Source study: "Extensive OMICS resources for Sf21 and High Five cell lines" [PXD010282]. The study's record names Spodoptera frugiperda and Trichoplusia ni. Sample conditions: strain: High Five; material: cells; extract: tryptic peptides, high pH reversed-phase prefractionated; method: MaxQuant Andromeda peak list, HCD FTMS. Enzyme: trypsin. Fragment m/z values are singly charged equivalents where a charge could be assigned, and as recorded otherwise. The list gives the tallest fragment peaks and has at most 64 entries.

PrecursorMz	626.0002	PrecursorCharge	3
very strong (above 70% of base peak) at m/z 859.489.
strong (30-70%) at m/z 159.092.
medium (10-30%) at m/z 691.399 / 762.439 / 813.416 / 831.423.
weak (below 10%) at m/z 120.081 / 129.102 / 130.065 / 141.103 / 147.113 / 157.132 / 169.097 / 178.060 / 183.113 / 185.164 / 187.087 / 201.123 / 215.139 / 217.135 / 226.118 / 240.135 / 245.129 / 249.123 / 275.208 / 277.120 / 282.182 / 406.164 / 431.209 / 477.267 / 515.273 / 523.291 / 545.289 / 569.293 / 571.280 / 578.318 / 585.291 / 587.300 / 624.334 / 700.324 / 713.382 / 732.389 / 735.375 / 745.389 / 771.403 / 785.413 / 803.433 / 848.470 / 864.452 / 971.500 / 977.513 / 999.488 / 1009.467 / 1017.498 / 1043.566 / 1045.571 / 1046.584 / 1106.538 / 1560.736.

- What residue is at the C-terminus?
  Lysine, K.

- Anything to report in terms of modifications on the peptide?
  No.

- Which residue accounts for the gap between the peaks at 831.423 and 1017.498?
  Observed 186.075, residue mass 186.079, matched to tryptophan (W).

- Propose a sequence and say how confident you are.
  EKTDLPFWPALTSDKK [99%]

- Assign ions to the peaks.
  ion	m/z
y1	147.113
y2	275.208
y4	477.267
y5	578.318
y6	691.399
y7	762.439
y8	859.489
y9	1045.571
y9(2+)	523.291
b5	587.300
b7	831.423
b8	1017.498
y1-H2O	129.102
b2-H2O	240.135
b5-H2O	569.293
b7-H2O	813.416
b8-H2O	999.488
b13-NH3(2+)	735.375
a7	803.433
int. PA-CO	141.103
int. PA	169.097
int. LT	215.139
int. PF-CO	217.135
int. PF	245.129
int. PAL	282.182
int. PFW	431.209
int. PALTSD	585.291
immonium F	120.081
immonium W	159.092

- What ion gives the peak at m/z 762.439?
  The m/z 762.439 peak is y7, meaning the last 7 residues (ALTSDKK), charge 1+.

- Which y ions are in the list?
  y1, y2, y4, y5, y6, y7, y8 and y9.